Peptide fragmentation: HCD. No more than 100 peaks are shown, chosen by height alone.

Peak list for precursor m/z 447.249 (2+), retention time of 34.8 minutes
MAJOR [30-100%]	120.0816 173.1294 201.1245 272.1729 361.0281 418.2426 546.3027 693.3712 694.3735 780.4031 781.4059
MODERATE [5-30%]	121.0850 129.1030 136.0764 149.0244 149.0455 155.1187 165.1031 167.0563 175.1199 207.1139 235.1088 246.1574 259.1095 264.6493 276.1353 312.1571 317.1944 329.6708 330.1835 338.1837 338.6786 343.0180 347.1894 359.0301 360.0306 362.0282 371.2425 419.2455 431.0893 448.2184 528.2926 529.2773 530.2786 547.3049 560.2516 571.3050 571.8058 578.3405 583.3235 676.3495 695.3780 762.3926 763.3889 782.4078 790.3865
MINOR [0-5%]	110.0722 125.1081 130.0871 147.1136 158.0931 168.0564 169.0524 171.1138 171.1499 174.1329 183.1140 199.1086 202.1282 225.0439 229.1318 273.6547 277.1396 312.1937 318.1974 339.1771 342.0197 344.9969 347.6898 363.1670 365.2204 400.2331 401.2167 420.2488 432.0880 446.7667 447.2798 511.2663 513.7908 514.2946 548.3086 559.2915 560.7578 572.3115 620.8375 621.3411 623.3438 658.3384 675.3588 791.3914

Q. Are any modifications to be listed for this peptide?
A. None.

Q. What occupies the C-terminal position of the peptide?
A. Residue: arginine (R).

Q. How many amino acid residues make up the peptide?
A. Length: 8 residues.

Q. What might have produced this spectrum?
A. LSFQTAAR, probability 0.99

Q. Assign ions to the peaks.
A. 175.1199 is y1, 246.1574 is y2, 317.1944 is y3, 418.2426 is y4, 546.3027 is y5, 273.6547 is y5++, 693.3712 is y6, 347.1894 is y6++, 780.4031 is y7, 201.1245 is b2, 158.0931 is y1-NH3, 229.1318 is y2-NH3, 400.2331 is y4-H2O, 401.2167 is y4-NH3, 528.2926 is y5-H2O, 529.2773 is y5-NH3, 264.6493 is y5-H2O++, 675.3588 is y6-H2O, 676.3495 is y6-NH3, 338.1837 is y6-H2O++, 338.6786 is y6-NH3++, 762.3926 is y7-H2O, 183.1140 is b2-H2O, 330.1835 is b3-H2O, 559.2915 is b5-H2O, 173.1294 is a2, 207.1139 is internal SF-CO, 235.1088 is internal SF, 276.1353 is internal FQ, 363.1670 is internal SFQ, 448.2184 is internal FQTA, 120.0816 is Imm-F, 121.0850 is Imm-F isotope, 174.1329 is a2 isotope, 202.1282 is b2 isotope, 277.1396 is internal FQ isotope, 318.1974 is y3 isotope, 339.1771 is y6-NH3++ isotope, 347.6898 is y6++ isotope, 419.2455 is y4 isotope, 420.2488 is y4 2nd isotope, 530.2786 is y5-NH3 isotope, 547.3049 is y5 isotope, 548.3086 is y5 2nd isotope, 694.3735 is y6 isotope, 695.3780 is y6 2nd isotope, 781.4059 is y7 isotope, 782.4078 is y7 2nd isotope